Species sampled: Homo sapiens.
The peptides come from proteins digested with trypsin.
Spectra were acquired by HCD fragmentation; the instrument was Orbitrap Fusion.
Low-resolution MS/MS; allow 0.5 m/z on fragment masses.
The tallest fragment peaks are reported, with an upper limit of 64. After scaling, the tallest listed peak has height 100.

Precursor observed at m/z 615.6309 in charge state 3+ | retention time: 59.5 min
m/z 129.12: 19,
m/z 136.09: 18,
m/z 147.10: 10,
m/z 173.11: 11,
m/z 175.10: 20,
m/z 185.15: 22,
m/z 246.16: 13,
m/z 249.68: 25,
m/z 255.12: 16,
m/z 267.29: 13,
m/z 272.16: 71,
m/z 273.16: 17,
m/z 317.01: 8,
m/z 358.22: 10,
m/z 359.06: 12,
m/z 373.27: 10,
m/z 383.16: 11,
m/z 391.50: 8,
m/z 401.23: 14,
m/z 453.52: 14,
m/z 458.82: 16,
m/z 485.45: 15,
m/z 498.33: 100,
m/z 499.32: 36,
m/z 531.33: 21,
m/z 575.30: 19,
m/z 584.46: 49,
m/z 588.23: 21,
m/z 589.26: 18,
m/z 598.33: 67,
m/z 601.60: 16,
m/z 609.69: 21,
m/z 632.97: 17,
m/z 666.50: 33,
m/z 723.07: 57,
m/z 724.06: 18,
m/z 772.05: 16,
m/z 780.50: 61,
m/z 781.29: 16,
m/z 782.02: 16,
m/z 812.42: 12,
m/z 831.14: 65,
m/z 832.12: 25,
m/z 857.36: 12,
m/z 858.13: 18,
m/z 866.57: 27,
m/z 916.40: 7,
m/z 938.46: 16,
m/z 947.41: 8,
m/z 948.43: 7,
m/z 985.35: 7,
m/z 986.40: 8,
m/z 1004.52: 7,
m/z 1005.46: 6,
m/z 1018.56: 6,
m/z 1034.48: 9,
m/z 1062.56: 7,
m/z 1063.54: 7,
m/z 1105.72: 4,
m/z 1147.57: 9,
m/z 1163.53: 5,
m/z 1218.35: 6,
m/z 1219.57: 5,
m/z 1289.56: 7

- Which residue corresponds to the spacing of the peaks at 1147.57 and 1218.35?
  Observed 70.78, residue mass 71.04, matched to alanine (A).

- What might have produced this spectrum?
  (ac)-AATDLERFSNAEPEPR (99%)

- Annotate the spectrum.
  y1 (175.10); b2 (185.15); y4++ (249.68); y2-NH3 (255.12); y2 (272.16); a4 (373.27); b4-H2O or y3-H2O (383.16); y3 or b4 (401.23); y4 (498.33); y4 13C (499.32); y11++ (666.50); y12++ or b13++ (723.07); y13++ (780.50); y7 (812.42); y14++ (831.14); y15++ (866.57); b10 (1147.57); b11 (1218.35)